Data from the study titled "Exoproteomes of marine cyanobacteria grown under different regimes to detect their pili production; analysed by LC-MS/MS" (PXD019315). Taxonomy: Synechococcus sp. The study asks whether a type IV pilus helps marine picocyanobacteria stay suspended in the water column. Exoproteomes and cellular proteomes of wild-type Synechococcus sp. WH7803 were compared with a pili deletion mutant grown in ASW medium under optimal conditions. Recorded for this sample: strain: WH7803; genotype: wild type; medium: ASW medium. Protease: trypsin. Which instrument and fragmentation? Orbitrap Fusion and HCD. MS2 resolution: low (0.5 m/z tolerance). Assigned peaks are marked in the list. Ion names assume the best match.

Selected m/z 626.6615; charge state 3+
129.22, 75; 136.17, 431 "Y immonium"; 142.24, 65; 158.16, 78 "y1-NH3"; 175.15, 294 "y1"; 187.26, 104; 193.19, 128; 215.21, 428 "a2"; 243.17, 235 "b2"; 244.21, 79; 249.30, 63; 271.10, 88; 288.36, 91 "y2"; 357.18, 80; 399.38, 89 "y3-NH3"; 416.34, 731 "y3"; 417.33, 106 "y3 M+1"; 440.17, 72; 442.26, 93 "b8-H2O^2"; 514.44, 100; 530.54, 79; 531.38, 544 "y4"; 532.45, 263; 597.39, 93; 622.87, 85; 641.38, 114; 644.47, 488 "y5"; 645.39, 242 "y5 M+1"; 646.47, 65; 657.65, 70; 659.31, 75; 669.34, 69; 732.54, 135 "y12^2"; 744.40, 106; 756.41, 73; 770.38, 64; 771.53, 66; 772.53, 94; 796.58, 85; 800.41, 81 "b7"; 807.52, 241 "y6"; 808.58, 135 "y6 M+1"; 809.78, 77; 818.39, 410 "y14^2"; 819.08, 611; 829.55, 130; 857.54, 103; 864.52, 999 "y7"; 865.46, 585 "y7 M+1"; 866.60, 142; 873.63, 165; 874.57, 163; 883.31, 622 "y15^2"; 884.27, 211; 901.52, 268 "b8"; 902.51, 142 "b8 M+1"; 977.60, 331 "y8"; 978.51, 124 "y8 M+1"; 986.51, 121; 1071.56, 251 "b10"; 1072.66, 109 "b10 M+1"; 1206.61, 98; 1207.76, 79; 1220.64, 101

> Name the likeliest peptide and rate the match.
  LEGDRQTTLGYIDQLR, probability 99%

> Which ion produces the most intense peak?
m/z 864.52 corresponds to y7, i.e. the last 7 residues (GYIDQLR), charge 1+.

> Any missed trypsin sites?
The missed-cleavage count is 1, with no cut after R5.

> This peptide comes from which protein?
Ribulose bisphosphate carboxylase large chain (rbcL, A0A2P7EFT0, Synechococcus lacustris), residues 327 to 342.